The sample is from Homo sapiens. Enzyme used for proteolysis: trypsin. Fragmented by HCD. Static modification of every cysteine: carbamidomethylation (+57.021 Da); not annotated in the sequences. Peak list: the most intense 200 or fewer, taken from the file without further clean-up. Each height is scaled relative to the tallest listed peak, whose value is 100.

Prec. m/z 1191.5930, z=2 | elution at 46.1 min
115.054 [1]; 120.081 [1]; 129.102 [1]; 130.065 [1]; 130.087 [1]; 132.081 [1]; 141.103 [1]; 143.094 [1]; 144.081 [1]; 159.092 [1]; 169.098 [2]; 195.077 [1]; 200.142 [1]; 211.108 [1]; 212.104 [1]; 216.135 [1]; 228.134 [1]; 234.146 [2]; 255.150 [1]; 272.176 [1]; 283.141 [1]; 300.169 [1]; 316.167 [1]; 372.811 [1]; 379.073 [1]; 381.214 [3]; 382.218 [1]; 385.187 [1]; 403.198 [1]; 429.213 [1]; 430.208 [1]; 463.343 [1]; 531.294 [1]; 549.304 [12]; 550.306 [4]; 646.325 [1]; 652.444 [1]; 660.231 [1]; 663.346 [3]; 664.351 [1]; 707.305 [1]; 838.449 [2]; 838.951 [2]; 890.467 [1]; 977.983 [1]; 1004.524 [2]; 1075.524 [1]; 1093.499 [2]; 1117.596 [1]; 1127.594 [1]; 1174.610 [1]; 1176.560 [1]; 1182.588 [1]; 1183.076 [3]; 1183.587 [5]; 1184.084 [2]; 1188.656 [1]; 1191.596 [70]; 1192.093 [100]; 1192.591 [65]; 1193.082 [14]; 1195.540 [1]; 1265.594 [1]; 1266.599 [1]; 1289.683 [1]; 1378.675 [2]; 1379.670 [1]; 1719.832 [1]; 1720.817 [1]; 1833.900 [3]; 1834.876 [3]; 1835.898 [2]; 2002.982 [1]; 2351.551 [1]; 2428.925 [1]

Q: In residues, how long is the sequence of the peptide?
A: Number of residues: 20.

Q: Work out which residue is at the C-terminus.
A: The residue is lysine (K).

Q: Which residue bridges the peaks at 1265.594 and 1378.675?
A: Difference 113.081, in line with leucine or isoleucine (L/I) (residue mass 113.084).

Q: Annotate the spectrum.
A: {"120.081": "imm F", "129.102": "y1-H2O", "130.087": "y1-NH3", "141.103": "int. PA-CO", "159.092": "imm W", "169.098": "int. PA", "212.104": "int. NP", "216.135": "y2-H2O", "228.134": "int. IN", "234.146": "y2", "272.176": "a2", "283.141": "int. NPA", "300.169": "b2", "316.167": "int. PAF", "381.214": "y3", "382.218": "y3 isotope", "403.198": "int. PAFS", "429.213": "b3", "430.208": "int. NPAF", "531.294": "y5-H2O", "549.304": "y5", "550.306": "y5 isotope", "646.325": "y6-NH3", "663.346": "y6", "664.351": "y6 isotope", "707.305": "b5", "838.449": "y15 2+", "838.951": "y15 2+ isotope", "890.467": "y8", "1004.524": "y9", "1093.499": "b8", "1117.596": "y10", "1182.588": "precursor-H2O 2+", "1183.076": "precursor-NH3 2+", "1183.587": "precursor-NH3 2+ isotope", "1184.084": "precursor-NH3 2+ 2nd isotope", "1188.656": "y11", "1191.596": "precursor 2+", "1192.093": "precursor 2+ isotope", "1192.591": "precursor 2+ 2nd isotope", "1193.082": "precursor 2+ 3rd isotope", "1265.594": "b10", "1266.599": "b10 isotope", "1289.683": "y12", "1378.675": "b11", "1379.670": "b11 isotope", "1719.832": "b14", "1833.900": "b15"}

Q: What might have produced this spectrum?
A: WIEYDRTETAINNLNPAFSK
Probability: 0.99

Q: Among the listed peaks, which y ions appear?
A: y2, y3, y5, y6, y8, y9, y10, y11, y12 and y15.

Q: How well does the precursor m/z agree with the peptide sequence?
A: Computed m/z 1191.5899, giving +2.6 ppm error.

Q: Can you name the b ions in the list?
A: b2, b3, b5, b8, b10, b11, b14 and b15.